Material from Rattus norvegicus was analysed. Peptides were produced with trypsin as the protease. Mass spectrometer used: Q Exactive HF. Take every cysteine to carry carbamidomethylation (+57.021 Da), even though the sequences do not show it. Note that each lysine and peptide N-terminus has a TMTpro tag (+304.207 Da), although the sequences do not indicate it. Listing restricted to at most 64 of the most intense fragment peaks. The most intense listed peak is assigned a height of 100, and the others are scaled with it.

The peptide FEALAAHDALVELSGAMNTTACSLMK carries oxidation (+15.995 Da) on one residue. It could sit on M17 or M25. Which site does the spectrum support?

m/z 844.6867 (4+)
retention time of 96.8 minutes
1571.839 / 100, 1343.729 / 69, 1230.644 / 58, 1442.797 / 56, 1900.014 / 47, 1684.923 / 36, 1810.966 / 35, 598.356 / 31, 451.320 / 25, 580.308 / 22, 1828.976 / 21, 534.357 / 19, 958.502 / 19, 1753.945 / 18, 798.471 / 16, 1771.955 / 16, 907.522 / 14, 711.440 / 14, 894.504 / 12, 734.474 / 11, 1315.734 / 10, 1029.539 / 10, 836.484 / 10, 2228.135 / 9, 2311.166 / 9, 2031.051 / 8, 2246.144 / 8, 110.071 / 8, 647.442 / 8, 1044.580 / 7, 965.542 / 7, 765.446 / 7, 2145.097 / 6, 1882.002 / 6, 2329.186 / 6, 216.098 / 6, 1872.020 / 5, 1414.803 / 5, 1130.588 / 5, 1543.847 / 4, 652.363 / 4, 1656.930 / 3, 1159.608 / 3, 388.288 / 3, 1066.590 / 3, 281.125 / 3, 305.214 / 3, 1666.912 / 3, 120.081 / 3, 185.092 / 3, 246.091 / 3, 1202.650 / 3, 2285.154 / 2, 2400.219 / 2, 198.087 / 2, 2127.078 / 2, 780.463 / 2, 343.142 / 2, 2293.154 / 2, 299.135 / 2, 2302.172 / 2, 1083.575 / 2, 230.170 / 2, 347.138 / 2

Supporting ion data: y2 at 598.356, y4 at 798.471 and y5 at 958.502. Fit: M25, not M17. M25 bears the modification, and the peptide is FEALAAHDALVELSGAMNTTACSLM(ox)K.

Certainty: secure
Fragment assignments:
immonium H: 110.071
immonium F: 120.081
int. NT-H2O: 198.087
int. NT: 216.098
int. MN: 246.091
whole tag: 305.214
int. MNT: 347.138
y1: 451.320
y2-CH4SO: 534.357
b8^2+: 580.308
y2: 598.356
y3-CH4SO: 647.442
b3: 652.363
y3: 711.440
y4-CH4SO: 734.474
b4: 765.446
y4-H2O: 780.463
y4: 798.471
b5: 836.484
y5-CH4SO: 894.504
b6: 907.522
y5: 958.502
y6-CH4SO: 965.542
y6: 1029.539
b7: 1044.580
y7-CH4SO: 1066.590
y7: 1130.588
b8: 1159.608
a9: 1202.650
b9: 1230.644
a10: 1315.734
b10: 1343.729
a11: 1414.803
b11: 1442.797
a12: 1543.847
b12: 1571.839
a13: 1656.930
b13-H2O: 1666.912
b13: 1684.923
b14-H2O: 1753.945
b14: 1771.955
b15-H2O: 1810.966
b15: 1828.976
a16: 1872.020
b16-H2O: 1882.002
b16: 1900.014
b17: 2031.051
b18-H2O: 2127.078
b18: 2145.097
b19-H2O: 2228.135
b19: 2246.144
b20-H2O: 2329.186
b21-H2O: 2400.219